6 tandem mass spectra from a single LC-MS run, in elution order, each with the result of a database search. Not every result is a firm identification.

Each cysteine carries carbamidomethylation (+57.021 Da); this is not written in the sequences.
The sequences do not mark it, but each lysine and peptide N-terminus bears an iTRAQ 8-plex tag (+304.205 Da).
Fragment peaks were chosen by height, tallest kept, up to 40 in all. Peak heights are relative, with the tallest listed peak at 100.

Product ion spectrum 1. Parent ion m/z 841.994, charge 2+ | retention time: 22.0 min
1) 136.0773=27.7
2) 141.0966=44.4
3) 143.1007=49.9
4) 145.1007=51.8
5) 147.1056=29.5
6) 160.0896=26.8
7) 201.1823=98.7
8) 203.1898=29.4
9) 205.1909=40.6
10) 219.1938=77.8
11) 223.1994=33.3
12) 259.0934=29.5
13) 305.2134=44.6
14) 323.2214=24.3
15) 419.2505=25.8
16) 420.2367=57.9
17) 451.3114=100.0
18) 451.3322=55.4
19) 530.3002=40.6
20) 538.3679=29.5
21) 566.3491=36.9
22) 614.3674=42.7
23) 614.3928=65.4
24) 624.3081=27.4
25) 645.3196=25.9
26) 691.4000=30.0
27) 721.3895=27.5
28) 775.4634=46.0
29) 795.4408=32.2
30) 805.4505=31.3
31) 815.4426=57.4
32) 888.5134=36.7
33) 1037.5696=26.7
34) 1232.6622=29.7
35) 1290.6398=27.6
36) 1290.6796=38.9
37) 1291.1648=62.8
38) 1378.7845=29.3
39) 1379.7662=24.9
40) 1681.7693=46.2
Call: DLLELETNK (0.99)
Ions assigned: 420.2367 (b1), 451.3114 (y1), 775.4634 (b4), 795.4408 (y4), 888.5134 (b5), 1037.5696 (y6), 1232.6622 (b8)

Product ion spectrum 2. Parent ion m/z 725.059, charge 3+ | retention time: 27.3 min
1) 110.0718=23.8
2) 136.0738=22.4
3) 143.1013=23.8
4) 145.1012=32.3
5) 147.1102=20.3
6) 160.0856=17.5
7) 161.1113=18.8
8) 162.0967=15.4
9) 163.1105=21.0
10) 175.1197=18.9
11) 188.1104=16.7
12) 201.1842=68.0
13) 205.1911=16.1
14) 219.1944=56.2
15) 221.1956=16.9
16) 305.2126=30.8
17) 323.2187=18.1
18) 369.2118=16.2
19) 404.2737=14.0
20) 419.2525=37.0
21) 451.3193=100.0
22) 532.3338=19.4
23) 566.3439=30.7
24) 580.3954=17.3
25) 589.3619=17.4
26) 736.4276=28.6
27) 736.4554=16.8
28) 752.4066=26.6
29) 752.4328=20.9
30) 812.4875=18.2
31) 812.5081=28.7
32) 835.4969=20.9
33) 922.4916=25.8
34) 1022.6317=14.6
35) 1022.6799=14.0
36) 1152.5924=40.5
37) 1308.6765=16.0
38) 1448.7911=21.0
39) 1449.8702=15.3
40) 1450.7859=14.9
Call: NIGFVSDDVGLDADK (0.99)
Ions assigned: 305.2126 (tag ion), 419.2525 (b1), 451.3193 (y1), 532.3338 (b2), 566.3439 (y2), 589.3619 (b3), 736.4276 (b4), 752.4066 (y4), 835.4969 (b5), 1152.5924 (b8), 1308.6765 (b10)

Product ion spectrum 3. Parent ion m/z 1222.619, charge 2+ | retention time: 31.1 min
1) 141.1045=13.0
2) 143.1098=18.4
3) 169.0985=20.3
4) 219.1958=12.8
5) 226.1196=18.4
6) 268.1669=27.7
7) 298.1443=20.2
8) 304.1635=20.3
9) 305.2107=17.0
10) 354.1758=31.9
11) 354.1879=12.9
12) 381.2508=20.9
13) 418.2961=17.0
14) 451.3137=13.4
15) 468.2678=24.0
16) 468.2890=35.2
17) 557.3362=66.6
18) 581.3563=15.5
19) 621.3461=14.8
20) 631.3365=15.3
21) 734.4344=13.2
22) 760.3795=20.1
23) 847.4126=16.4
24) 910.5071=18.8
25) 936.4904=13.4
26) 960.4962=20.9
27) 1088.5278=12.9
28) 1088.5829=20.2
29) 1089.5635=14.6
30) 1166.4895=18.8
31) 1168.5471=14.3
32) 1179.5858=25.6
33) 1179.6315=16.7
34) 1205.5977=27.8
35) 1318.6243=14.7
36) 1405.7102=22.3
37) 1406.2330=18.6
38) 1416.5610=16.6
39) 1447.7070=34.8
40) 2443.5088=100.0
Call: YYESLQTEESPQQPAVLSA (0.99)
Ions assigned: 268.1669 (internal PAV), 305.2107 (tag ion), 354.1758 (internal PQQ), 381.2508 (internal PAVL), 468.2678 (b1), 557.3362 (y6), 631.3365 (b2), 760.3795 (b3), 847.4126 (b4), 910.5071 (y9), 960.4962 (b5), 1318.6243 (b8), 1447.7070 (b9)

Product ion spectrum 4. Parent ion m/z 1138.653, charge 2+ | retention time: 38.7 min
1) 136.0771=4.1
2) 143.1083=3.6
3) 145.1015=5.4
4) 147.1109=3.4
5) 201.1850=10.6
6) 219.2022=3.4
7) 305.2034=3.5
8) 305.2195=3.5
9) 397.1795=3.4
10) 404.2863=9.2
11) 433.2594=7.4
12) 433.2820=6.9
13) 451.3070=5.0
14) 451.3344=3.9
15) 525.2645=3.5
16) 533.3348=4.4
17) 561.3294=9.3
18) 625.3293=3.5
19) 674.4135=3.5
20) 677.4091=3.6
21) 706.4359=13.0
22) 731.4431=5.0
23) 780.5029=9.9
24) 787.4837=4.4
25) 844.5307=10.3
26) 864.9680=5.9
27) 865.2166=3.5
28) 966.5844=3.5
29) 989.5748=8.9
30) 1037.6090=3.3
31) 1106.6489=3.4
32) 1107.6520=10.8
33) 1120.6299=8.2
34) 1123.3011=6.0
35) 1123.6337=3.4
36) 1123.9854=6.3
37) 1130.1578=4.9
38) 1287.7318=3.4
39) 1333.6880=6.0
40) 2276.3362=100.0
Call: QQIGLVSQEPALFATTIR (0.90)
Ions assigned: 533.3348 (a2), 561.3294 (b2), 674.4135 (b3), 731.4431 (b4), 844.5307 (b5), 989.5748 (y9), 1130.1578 (prec-NH3++), 1287.7318 (b9), 1333.6880 (y12)

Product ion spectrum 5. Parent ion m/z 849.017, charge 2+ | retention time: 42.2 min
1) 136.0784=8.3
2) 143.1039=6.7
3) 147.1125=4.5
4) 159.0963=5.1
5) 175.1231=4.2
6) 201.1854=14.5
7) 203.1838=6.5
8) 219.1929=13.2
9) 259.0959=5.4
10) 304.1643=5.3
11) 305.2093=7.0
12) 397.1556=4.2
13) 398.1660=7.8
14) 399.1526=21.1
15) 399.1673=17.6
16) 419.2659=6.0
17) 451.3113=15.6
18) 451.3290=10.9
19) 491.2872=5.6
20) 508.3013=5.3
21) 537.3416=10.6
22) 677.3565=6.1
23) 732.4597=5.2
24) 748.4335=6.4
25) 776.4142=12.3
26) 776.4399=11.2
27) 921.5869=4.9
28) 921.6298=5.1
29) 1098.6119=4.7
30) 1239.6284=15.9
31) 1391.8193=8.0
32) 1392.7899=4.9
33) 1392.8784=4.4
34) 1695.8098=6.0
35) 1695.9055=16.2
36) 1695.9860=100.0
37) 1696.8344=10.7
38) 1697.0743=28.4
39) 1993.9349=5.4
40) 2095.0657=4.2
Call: WEGVPFILK (0.85)
Ions assigned: 451.3113 (y1), 491.2872 (b1), 677.3565 (b3), 748.4335 (a4), 776.4142 (b4)

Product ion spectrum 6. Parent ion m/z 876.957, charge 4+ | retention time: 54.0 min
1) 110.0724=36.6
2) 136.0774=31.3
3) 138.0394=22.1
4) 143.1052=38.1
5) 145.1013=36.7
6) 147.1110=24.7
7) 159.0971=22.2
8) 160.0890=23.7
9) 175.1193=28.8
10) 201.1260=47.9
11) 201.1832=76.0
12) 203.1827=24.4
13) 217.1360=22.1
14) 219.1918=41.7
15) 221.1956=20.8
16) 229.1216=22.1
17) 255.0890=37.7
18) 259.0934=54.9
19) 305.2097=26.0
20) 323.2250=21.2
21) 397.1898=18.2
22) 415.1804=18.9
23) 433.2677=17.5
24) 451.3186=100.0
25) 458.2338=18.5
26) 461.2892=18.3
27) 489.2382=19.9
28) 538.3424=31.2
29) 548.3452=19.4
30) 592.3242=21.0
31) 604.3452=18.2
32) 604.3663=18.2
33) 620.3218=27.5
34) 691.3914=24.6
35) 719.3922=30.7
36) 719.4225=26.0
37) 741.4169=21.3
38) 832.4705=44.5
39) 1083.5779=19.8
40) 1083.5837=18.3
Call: SNNVIPQFHSNYTDLFDSLDIELSK (0.60)
Ions assigned: 305.2097 (tag ion), 538.3424 (y2), 592.3242 (a3), 620.3218 (b3), 691.3914 (a4), 719.3922 (b4), 832.4705 (b5)

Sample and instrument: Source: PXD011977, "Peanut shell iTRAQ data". Sample: Arachis hypogaea. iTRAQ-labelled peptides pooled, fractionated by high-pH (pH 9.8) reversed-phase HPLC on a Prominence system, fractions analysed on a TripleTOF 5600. The sample: run type: fraction series; material: shell; extract: high-pH reversed-phase peptide fraction; itraq channels: mixed treatment conditions. Digestion of the proteins employed trypsin. Acquired on TripleTOF 5600.